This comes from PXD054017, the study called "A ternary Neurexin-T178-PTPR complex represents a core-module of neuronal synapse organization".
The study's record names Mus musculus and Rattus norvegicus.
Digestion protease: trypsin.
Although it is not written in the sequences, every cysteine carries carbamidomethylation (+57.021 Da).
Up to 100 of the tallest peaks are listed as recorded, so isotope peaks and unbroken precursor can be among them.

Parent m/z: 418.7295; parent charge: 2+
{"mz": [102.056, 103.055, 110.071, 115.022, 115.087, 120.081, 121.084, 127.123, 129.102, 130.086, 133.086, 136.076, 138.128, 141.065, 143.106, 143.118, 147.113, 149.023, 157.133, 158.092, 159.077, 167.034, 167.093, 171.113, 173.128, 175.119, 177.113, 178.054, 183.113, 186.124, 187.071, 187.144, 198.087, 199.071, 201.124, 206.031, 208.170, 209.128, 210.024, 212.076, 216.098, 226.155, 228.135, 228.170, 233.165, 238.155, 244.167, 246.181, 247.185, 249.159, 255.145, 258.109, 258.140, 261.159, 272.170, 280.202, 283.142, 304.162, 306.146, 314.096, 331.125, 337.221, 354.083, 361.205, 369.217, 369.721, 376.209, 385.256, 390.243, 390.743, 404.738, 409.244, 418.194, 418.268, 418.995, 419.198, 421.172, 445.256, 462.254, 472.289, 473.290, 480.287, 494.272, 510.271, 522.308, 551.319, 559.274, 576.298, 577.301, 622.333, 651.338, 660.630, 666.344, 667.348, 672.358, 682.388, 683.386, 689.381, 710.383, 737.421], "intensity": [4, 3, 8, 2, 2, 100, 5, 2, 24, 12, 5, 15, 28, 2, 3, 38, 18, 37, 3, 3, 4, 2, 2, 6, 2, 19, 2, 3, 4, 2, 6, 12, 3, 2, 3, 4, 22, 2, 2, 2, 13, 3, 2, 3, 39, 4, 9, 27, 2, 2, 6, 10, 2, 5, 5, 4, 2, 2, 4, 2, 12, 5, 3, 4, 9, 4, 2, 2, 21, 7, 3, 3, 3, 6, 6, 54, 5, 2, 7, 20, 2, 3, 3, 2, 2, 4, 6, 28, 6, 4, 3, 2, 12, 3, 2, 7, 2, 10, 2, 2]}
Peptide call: GLDAAYVK
Certainty: 0.98
Modified residues: none
Precursor mass error: +0.6 ppm
Explained intensity: 20%
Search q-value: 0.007
From protein: CD99 antigen-like protein 2 (Cd99l2, Q8R1R5)
Location: 195-202
Protein's organism: Rattus norvegicus
Peak identities: 147.11 is y1 | 246.18 is y2 | 409.24 is y3 | 480.29 is y4 | 551.32 is y5 | 666.34 is y6 | 171.11 is b2 | 129.10 is y1-18 | 130.09 is y1-17 | 228.17 is y2-18 | 143.12 is a2 | 136.08 is immonium Y | 247.19 is y2 iso1 | 667.35 is y6 iso1